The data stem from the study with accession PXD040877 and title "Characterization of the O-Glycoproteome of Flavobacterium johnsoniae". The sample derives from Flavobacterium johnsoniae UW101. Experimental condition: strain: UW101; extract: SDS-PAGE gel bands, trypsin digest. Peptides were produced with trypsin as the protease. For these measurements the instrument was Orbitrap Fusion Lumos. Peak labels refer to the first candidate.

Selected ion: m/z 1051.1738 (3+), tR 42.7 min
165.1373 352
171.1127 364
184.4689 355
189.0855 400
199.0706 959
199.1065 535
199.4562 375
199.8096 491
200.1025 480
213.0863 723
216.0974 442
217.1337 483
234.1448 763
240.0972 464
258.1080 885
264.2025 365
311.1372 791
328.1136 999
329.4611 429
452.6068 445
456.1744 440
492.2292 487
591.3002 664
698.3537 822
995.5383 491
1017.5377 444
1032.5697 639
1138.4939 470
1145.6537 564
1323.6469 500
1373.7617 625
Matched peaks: 234.14 -> y2 | 492.23 -> y4 | 591.30 -> y5 | 1032.57 -> y9 | 1145.65 -> y10 | 1373.76 -> y12 | 199.07 -> b2-H2O | 328.11 -> b3-H2O | 456.17 -> b4-H2O | 189.09 -> a2
Top candidate: DTEQAQYYFVQGNAYLDLANKKVEESK
Match probability: 0.60
Observed mass: 3150.500 Da